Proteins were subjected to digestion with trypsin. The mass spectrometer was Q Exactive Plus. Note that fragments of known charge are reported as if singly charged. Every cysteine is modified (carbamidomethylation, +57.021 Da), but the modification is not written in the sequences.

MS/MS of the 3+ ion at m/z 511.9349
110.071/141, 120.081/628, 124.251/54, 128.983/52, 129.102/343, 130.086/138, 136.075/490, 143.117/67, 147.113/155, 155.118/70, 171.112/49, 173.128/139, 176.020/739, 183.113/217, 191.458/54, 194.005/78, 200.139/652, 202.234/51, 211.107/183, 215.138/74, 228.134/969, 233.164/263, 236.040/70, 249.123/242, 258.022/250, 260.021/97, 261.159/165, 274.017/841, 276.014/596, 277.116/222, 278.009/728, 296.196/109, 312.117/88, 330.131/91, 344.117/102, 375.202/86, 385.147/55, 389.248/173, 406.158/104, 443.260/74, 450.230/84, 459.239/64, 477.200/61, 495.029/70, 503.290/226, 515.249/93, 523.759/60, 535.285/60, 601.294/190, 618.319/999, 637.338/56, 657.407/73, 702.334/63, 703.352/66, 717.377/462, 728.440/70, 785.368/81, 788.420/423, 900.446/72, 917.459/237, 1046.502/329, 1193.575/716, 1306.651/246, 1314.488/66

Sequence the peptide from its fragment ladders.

The precursor at m/z 511.9349, charge 3+, has a neutral mass of 1532.783 Da.

From the C-terminus, the y series, with water plus one proton (19.018) as its origin:
y1 147.113: +128.095 = K
y3 389.248: +242.135 = perhaps E + L/I, or K + N (order unknown)
y4 503.290: +114.042 = N
y5 618.319: +115.029 = a gap consistent with D
y6 717.377: +99.058 = V
y7 788.420: +71.043 = A
y8 917.459: +129.039 = E
y9 1046.502: +129.043 = E
y10 1193.575: +147.073 = F
y11 1306.651: +113.076 = L/I
From the final y ion to the whole peptide (MH+): 227.14 = perhaps A + R, or L/I + N, or Q + V (order unknown)

Combined: [227.14]LFEEAV[115.029]N[242.135]K. These steps give only the mass of each gap. Read L as L or I.

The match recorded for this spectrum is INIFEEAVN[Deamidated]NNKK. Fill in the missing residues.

Gap 227.14 -> IN (227.127)
Gap 115.029 -> N[Deamidated] (115.027)
Gap 242.135 -> NK (242.138)
Calculated mass 1532.783 Da; observed 1532.783 Da.

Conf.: fairly high, 90%
Other possibilities: INIFEEAVNN[Deamidated]NKK [very low, 5%]
Annotation (first sequence):
120.081	imm. F
129.102	y1-H2O
130.086	y1-NH3
143.117	internal AV-CO
147.113	y1
171.112	internal AV
200.139	a2
211.107	b2-NH3
228.134	b2
233.164	internal IF-CO
249.123	internal FE-CO
261.159	internal IF
277.116	internal FE
344.117	internal N[Deamidated]NN
375.202	internal NIF
389.248	y3
406.158	internal FEE
450.230	y8-H2O 2+
459.239	y8 2+
503.290	y4
515.249	y9-NH3 2+
523.759	y9 2+
601.294	y5-NH3
618.319	y5
702.334	y12-NH3 2+
717.377	y6
788.420	y7
900.446	y8-NH3
917.459	y8
1046.502	y9
1193.575	y10
1306.651	y11